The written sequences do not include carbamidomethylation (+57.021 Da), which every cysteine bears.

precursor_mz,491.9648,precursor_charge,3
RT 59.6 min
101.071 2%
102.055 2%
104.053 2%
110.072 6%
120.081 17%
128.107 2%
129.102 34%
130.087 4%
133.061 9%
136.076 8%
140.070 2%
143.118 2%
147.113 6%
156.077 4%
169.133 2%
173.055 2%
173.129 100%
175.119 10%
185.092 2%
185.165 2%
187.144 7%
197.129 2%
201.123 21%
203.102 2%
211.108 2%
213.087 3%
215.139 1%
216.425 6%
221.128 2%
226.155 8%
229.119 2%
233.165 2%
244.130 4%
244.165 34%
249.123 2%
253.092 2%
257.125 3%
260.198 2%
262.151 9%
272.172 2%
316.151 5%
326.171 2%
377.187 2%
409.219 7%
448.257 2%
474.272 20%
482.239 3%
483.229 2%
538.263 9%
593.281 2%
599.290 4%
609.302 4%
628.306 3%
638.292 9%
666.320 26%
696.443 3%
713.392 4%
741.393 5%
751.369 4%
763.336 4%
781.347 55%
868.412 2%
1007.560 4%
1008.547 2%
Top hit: IKPKPVEVQVVTH 25%
Observed mass: 1472.873 Da
Ion assignments:
m/z 101.071: imm. Q
m/z 102.055: imm. E
m/z 110.072: imm. H
m/z 156.077: y1
m/z 257.125: y2
m/z 1007.560: y9

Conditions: The sample was obtained from Homo sapiens. Non-targeted proteomics of post-mortem brain tissue from Parkinson's disease patients with a GBA1 mutation, idiopathic Parkinson's disease patients and matched controls. The study asks how protein levels and pathways differ between these groups across five brain regions. The sample: material: brain tissue; clinical group: idiopathic Parkinson's disease. For digestion, trypsin was used. Acquisition details: instrument Q Exactive HF, fragmentation HCD.